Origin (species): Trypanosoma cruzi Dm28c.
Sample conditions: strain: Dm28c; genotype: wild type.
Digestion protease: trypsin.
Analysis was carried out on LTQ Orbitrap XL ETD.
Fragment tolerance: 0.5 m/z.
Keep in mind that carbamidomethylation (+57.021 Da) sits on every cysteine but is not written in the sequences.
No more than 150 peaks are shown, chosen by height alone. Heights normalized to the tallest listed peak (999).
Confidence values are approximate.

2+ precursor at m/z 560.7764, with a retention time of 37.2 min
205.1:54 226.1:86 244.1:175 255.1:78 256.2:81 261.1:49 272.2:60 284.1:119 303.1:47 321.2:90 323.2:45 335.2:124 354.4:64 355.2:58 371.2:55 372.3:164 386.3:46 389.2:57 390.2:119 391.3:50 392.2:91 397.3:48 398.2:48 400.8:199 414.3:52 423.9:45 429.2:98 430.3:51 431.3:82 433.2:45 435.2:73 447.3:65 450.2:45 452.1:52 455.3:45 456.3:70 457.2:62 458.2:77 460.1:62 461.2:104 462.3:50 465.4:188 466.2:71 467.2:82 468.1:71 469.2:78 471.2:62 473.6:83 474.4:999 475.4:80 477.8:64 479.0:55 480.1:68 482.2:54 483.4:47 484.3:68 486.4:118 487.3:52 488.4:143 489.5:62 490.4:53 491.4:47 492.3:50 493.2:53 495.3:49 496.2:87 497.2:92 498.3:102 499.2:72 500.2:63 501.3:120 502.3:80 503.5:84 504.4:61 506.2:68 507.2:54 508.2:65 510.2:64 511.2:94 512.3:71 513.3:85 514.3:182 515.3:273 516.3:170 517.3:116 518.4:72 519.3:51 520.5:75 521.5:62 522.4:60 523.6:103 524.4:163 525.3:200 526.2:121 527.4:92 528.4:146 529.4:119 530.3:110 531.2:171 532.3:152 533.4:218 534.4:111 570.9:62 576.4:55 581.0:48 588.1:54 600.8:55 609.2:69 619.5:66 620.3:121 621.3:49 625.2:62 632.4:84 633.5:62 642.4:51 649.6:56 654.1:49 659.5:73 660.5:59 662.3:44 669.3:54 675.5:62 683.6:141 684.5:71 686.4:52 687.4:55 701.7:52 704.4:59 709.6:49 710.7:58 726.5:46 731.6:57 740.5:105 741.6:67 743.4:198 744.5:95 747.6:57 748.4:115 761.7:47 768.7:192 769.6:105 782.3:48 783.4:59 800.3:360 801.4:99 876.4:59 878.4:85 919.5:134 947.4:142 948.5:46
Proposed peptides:
1. (+42.01)-MFGGQGEKPK 99%
Mods: acetylation on the N-terminus; Precursor mass error: -0.0 ppm; Share of listed intensity explained: 23%; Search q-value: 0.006; From protein: Importin subunit alpha (TCDM_01484, V5B924); Organism: Trypanosoma cruzi; Order not shown by the fragments: Q5-G6, P9-K10
Explained peaks: 474.4 [y9^2+]; 800.3 [y8]; 400.8 [y8^2+]; 743.4 [y7]; 244.1 [y2]; 372.3 [y3]; 947.4 [y9]; 620.3 [b6]; 501.3 [y4]; 801.4 [y8 13C]; 744.5 [y7 13C]; 321.2 [b2]; 435.2 [b4]; 783.4 [y8-NH3]; 686.4 [y6]; 621.3 [b6 13C]; 303.1 [b2-H2O]; 948.5 [y9 13C]